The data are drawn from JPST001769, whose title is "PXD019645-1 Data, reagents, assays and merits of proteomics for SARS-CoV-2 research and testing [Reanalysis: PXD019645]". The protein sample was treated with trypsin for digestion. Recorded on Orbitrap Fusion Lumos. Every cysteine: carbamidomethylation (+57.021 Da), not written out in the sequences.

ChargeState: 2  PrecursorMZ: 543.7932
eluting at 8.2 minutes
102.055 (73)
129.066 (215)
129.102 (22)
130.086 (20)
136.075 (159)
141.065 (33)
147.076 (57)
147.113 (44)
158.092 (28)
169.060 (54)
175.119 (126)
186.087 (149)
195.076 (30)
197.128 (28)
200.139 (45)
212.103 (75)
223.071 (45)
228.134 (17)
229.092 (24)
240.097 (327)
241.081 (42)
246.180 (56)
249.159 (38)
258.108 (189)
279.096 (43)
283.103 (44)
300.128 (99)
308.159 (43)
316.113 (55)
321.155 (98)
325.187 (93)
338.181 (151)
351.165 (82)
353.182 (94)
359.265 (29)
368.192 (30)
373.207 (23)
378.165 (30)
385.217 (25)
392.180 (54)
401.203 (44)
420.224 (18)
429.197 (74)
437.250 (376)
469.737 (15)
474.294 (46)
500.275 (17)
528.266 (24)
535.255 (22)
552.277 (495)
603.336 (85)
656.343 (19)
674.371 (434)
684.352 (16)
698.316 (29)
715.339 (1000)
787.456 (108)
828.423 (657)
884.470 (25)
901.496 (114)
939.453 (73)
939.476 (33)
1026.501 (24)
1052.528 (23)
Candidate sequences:
- QGNILLEDGK - 90%
PTMs: none
Monoisotopic mass: 1085.5717 Da
Precursor error: +0.1 ppm
Backbone bonds with an ion: 4 of 9
Assignments:
102.055 (73) = imm. E
129.066 (215) = ?
129.102 (22) = y1-H2O
130.086 (20) = y1-NH3
136.075 (159) = ?
141.065 (33) = ?
147.076 (57) = ?
147.113 (44) = y1
158.092 (28) = a2
169.060 (54) = b2-NH3
175.119 (126) = ?
186.087 (149) = b2
195.076 (30) = ?
197.128 (28) = ?
200.139 (45) = ?
212.103 (75) = ?
223.071 (45) = ?
228.134 (17) = ?
229.092 (24) = ?
240.097 (327) = ?
241.081 (42) = ?
246.180 (56) = ?
249.159 (38) = ?
258.108 (189) = ?
279.096 (43) = ?
283.103 (44) = b3-NH3
300.128 (99) = b3
308.159 (43) = ?
316.113 (55) = ?
321.155 (98) = ?
325.187 (93) = ?
338.181 (151) = ?
351.165 (82) = ?
353.182 (94) = ?
359.265 (29) = ?
368.192 (30) = ?
373.207 (23) = ?
378.165 (30) = ?
385.217 (25) = ?
392.180 (54) = ?
401.203 (44) = ?
420.224 (18) = ?
429.197 (74) = ?
437.250 (376) = ?
469.737 (15) = ?
474.294 (46) = ?
500.275 (17) = ?
528.266 (24) = ?
535.255 (22) = ?
552.277 (495) = ?
603.336 (85) = ?
656.343 (19) = ?
674.371 (434) = y6
684.352 (16) = ?
698.316 (29) = ?
715.339 (1000) = ?
787.456 (108) = y7
828.423 (657) = ?
884.470 (25) = y8-NH3
901.496 (114) = y8
939.453 (73) = ?
939.476 (33) = ?
1026.501 (24) = ?
1052.528 (23) = ?